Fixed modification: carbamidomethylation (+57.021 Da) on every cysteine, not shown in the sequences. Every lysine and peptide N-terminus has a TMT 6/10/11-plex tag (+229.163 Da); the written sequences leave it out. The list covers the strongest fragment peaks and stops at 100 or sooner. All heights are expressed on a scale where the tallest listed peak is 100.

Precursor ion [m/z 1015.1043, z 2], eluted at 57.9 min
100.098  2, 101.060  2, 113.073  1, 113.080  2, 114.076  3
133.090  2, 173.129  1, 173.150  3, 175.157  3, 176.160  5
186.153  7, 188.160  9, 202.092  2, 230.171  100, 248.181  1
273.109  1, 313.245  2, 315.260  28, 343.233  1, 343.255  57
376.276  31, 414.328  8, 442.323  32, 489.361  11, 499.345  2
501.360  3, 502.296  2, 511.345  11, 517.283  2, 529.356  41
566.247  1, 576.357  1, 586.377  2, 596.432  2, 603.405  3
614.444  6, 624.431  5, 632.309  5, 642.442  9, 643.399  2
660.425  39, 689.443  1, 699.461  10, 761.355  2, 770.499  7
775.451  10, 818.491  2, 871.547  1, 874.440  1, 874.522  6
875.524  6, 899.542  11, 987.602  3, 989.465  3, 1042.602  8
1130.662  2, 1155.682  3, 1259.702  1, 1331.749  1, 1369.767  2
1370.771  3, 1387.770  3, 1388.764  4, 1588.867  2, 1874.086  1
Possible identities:
- LVSIGAEE[Methyl]IVDGNLK (0.90)
Formula: C85[13C]8H159N19[15N]2O28
Theoretical neutral mass: 2028.1873 Da
Precursor mass error: +3.3 ppm
Explained intensity: 86%
Bond coverage: 14 of 14
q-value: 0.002
Protein: Alpha-actinin-3 (Actn3, O88990)
Protein positions: 120-134
Order not fixed by the main ion series: none
Matched peaks:
* 376.28 = y1
* 489.36 = y2
* 603.41 = y3
* 660.43 = y4
* 775.45 = y5
* 874.52 = y6
* 987.60 = y7
* 1130.66 = y8
* 1259.70 = y9
* 1387.77 = y11
* 343.26 = b1
* 442.32 = b2
* 529.36 = b3
* 642.44 = b4
* 699.46 = b5
* 770.50 = b6
* 899.54 = b7
* 1042.60 = b8
* 1155.68 = b9
* 1369.77 = b11
* 586.38 = y3-17
* 643.40 = y4-17
* 511.35 = b3-18
* 624.43 = b4-18
* 315.26 = a1
* 414.33 = a2
* 501.36 = a3
* 614.44 = a4
* 871.55 = a7
* 273.11 = internal-EE[Methyl]
* 230.17 = tag ion
* 875.52 = y6 iso1
* 1370.77 = b11 iso1
* 1388.76 = y11 iso1

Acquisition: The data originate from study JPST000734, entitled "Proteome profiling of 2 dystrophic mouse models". Species sampled: Mus musculus. The sample: strain: C57BL/6 background; material: tibialis anterior muscle; health: mixed: healthy and Duchenne muscular dystrophy models; time: 16 weeks of age; multiplexed genotypes: wild type, mdx, mdx52 (3 mice each); fraction: IEF fraction 41. Cleavage enzyme: trypsin. Instrument and fragmentation method: Q Exactive, HCD.